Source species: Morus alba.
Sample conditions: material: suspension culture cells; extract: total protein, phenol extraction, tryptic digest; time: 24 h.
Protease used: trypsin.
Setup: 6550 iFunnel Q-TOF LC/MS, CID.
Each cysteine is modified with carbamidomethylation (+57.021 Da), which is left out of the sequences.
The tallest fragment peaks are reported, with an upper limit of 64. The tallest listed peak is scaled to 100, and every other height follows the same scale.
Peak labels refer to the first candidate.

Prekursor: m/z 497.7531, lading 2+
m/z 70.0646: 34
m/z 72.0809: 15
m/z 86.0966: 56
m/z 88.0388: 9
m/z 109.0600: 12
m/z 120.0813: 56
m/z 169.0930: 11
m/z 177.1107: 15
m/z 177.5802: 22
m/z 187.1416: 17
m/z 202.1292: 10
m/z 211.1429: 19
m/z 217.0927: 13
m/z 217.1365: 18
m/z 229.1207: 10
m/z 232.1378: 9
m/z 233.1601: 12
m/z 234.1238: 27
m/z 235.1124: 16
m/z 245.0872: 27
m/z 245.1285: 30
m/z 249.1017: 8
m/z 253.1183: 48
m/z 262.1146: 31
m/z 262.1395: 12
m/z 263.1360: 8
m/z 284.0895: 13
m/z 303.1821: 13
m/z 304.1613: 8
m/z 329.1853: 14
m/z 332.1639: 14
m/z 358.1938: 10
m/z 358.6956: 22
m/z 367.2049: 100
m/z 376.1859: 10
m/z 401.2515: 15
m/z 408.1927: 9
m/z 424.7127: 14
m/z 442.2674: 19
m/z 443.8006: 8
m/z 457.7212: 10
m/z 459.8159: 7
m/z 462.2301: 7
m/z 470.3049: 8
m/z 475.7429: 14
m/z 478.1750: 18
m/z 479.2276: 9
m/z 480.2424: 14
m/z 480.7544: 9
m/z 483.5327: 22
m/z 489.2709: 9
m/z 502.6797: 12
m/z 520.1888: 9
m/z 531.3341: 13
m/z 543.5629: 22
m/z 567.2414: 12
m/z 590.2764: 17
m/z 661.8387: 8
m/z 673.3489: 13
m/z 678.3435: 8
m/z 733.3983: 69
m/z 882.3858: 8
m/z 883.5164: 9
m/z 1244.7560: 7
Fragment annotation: 232.1378 -> y2 +GR, 489.2709 -> y5 +TGV, 733.3983 -> y7 +PF, 367.2049 -> y7^2+, 262.1146 -> b2 +FN, 358.1938 -> y7-18^2+, 358.6956 -> y7-17^2+, 245.0872 -> b2-17, 234.1238 -> a2, 70.0646 -> Imm-P, 72.0809 -> Imm-V, 120.0813 -> Imm-F
Possible identities:
1. FNPFTGVGR: weak
Measured neutral mass: 993.492 Da